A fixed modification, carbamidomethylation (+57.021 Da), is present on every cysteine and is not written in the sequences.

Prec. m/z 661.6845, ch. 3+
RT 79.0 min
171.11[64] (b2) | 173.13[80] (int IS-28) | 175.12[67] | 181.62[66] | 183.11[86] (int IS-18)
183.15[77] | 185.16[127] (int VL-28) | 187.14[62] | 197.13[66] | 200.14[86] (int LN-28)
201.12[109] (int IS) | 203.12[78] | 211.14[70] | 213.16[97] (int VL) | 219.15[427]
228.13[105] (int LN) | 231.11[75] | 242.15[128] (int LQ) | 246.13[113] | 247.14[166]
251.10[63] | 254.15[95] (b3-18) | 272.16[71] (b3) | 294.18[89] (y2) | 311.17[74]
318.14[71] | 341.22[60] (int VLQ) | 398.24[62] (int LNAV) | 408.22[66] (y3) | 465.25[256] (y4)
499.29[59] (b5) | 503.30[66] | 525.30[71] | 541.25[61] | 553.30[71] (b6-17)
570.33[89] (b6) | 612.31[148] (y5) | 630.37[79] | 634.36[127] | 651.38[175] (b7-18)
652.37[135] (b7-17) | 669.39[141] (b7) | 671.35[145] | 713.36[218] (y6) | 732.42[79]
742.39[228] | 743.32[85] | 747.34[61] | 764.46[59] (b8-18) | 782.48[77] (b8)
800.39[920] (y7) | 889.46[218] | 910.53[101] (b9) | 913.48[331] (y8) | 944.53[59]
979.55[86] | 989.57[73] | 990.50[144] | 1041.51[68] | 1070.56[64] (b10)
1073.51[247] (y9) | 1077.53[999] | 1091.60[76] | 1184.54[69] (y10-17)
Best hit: LGTLNAVLQCISTFGNFK
Confidence: firm, 99%
Mods: only the fixed ones; Chemical formula: C89H143N23O26S; Theoretical neutral mass: 1982.0295 Da; Mass error: +1.1 ppm; Bonds covered: 14 of 17; Organism: Drosophila melanogaster; Observed mass: 1982.032 Da

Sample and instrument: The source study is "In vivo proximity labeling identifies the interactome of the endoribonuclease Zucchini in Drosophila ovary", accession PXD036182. Species: Drosophila melanogaster. Sample details: material: ovary; genotype: transgenic Zucchini-TurboID; treatment: bait: Zucchini-TurboID; extract: streptavidin-enriched biotinylated peptides. Protease for the digest: trypsin. Instrument: Orbitrap Eclipse, HCD.